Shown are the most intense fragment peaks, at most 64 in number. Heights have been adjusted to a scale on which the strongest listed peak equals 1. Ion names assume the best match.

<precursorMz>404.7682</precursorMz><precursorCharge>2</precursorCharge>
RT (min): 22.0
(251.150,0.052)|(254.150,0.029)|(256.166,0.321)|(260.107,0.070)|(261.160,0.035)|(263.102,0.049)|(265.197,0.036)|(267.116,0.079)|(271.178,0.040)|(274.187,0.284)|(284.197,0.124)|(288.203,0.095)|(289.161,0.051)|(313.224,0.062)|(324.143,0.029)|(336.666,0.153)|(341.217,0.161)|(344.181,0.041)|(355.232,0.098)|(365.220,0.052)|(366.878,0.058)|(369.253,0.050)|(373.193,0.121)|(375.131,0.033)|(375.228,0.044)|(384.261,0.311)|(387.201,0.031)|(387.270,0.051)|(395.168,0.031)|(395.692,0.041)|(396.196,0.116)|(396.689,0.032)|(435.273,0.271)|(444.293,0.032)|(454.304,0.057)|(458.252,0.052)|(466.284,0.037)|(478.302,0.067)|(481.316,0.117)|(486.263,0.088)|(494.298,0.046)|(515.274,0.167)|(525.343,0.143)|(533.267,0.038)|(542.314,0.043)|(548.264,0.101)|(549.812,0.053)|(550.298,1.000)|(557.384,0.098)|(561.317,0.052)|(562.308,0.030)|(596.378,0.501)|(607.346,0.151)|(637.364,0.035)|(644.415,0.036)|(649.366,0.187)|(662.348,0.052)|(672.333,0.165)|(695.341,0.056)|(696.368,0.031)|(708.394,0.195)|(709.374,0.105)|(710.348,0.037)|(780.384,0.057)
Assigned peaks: y(3) +KPP = 341.217, y(4) +L = 454.304, y(5) +A = 525.343, y(6) +A = 596.378, b(3) +VIA = 284.197, b(4) +A = 355.232
First choice: VIAALKPP, 95%
Modified residues: none; Formula: C39H69N9O9; Calculated mass: 807.5218 Da; Bonds covered: 4 of 7; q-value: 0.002; Source protein: Probable cytosol aminopeptidase (pepA, Q1D2K4); Neutral mass: 807.522 Da; Peptide ends: one end was not made by the enzyme; Order taken from the database: V1-I2, K6-P8

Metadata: Organism(s): Myxococcus xanthus DK 1622. The sample: strain: DK1622 background; material: cells. The protease here was trypsin. Instrument and fragmentation method: Orbitrap Exploris 480, HCD.